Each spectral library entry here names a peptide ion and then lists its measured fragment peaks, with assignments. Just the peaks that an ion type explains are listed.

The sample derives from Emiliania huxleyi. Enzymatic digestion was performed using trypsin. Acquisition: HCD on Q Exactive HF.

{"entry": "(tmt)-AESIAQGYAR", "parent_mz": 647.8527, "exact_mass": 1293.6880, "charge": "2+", "mz": [102.055, 112.087, 136.076, 157.109, 158.093, 175.119, 229.130, 230.170, 246.156, 257.125, 273.213, 301.207, 392.193, 402.255, 430.251, 466.241, 489.289, 499.272, 517.282, 602.372, 612.356, 630.366, 665.337, 701.402, 829.462, 865.452, 886.484], "rel_int": [2.18, 4.88, 21.28, 2.37, 13.29, 33.50, 6.98, 100.00, 2.20, 2.58, 12.13, 12.57, 2.52, 4.48, 9.72, 2.60, 2.99, 2.43, 13.68, 4.99, 3.32, 12.18, 2.26, 5.01, 3.49, 5.73, 6.43], "label": ["immonium E", "immonium R-NH3", "immonium Y", "y1-H2O+", "y1-NH3+", "y1+", "y2-NH3+", "intact tag", "y2+", "internal AQG", "a1+", "b1+", "y3-NH3+", "a2+", "b2+", "y4+", "a3+", "b3-H2O+", "b3+", "a4+", "b4-H2O+", "b4+", "y6+", "b5+", "b6+", "y8+", "b7+"]}
Reliability: confident

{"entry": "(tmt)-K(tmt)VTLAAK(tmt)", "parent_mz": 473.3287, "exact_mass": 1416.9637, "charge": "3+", "mz": [230.170, 294.218, 358.229, 359.249, 376.276, 394.276, 447.313, 450.818, 486.337, 518.350, 587.429, 631.430], "rel_int": [100.00, 10.38, 2.43, 1.92, 33.45, 6.70, 3.83, 2.40, 1.83, 3.88, 2.00, 4.06], "label": ["intact tag", "b1++", "y5-NH3++", "y1-NH3+", "y1+", "b3++", "y2+", "b4++", "b5++", "y3+", "b1+", "y4+"]}
Reliability: confident

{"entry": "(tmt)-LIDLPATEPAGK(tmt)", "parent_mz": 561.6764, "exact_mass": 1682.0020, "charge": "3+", "mz": [102.055, 230.170, 301.198, 315.260, 343.255, 376.276, 433.298, 456.339, 504.335, 571.366, 601.388, 684.450], "rel_int": [8.35, 100.00, 21.28, 8.72, 18.90, 35.16, 66.99, 9.95, 53.61, 95.70, 53.37, 58.59], "label": ["immonium E", "intact tag", "y4++", "a1+", "b1+", "y1+", "y2+", "b2+", "y3+", "b3+", "y4+", "b4+"]}
Reliability: confident